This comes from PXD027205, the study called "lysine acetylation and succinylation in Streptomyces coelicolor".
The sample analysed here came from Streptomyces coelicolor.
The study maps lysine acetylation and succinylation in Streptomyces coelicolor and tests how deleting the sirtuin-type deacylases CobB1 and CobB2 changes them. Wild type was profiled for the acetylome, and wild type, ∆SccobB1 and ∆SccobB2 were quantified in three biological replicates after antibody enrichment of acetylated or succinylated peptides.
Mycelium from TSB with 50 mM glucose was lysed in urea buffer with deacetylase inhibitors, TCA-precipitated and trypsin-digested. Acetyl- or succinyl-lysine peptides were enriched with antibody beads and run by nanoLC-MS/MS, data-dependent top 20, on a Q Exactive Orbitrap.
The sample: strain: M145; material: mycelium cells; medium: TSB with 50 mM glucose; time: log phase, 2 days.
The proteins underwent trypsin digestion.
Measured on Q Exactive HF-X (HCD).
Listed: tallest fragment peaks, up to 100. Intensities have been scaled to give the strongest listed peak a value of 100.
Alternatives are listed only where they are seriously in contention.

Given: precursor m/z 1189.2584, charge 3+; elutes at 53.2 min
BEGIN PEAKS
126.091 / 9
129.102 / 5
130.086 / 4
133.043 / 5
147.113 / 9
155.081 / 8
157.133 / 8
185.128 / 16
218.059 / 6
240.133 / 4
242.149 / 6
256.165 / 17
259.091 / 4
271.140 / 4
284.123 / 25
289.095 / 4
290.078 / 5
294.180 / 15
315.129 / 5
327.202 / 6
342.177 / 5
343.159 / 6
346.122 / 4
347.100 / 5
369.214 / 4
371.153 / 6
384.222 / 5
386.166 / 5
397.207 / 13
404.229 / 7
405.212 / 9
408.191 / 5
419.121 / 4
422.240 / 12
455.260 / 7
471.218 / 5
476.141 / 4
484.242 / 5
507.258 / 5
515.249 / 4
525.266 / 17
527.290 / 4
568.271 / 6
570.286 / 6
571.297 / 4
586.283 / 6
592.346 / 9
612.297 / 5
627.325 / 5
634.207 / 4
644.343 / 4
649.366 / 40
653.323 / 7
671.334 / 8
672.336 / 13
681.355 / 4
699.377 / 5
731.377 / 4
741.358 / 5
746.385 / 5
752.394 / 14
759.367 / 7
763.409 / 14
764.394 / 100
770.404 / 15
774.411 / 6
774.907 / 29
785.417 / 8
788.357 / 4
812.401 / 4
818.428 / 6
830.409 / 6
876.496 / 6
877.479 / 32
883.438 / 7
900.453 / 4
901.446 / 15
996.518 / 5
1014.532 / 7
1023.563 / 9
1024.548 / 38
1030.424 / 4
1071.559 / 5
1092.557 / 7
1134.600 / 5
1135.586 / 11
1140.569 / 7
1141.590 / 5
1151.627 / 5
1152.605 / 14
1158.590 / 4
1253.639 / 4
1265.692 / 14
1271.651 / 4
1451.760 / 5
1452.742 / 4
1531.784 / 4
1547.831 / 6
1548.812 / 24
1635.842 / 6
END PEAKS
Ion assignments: 147.113 y1 | 294.180 y2 | 422.240 y3 | 764.394 y6 | 877.479 y7 | 1024.548 y8 | 1152.605 y9 | 1265.692 y10 | 1451.760 y12 | 1548.812 y13 | 774.907 y13^2 | 1635.842 y14 | 818.428 y14^2 | 185.128 b2 | 256.165 b3 | 327.202 b4 | 384.222 b5 | 455.260 b6 | 570.286 b7 | 671.334 b8 | 770.404 b9 | 901.446 b10 | 1014.532 b11 | 1071.559 b12 | 1158.590 b13 | 1271.651 b14 | 129.102 y1-H2O | 130.086 y1-NH3 | 404.229 y3-H2O | 405.212 y3-NH3 | 1135.586 y9-NH3 | 1531.784 y13-NH3 | 653.323 b8-H2O | 752.394 b9-H2O | 883.438 b10-H2O | 996.518 b11-H2O | 1140.569 b13-H2O | 1253.639 b14-H2O | 157.133 a2 | 155.081 PG internal | 218.059 GC(+57.02) internal | 242.149 LQ internal | 259.091 EE internal | 271.140 AAGA internal | 284.123 PGE internal | 289.095 AGC(+57.02) internal | 290.078 C(+57.02)E internal | 315.129 AGAD internal | 346.122 EES internal | 347.100 GC(+57.02)E internal | 371.153 ESPG internal | 397.207 PGEL internal | 419.121 C(+57.02)EE internal | 476.141 GC(+57.02)EE internal | 525.266 PGELQ internal | 672.336 PGELQF internal | 133.043 Imm-C(cam)
Candidates, best first:
1) ALAAGADTVMLGSLLAGC(+57.02)EESPGELQFINGK(+43.01)QFK (very likely, 90%)
Formula: C155H249N41O51S2 | Precursor error: -1.6 ppm | Intensity explained: 71% | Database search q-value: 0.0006 | Protein: Inosine-5'-monophosphate dehydrogenase (guaB, Q9L0I7) | Residues: 356-389 | Measured neutral mass: 3564.753 Da | Residues the ladder does not order: A1-L2, L15-E20, G23-E24, N29-K31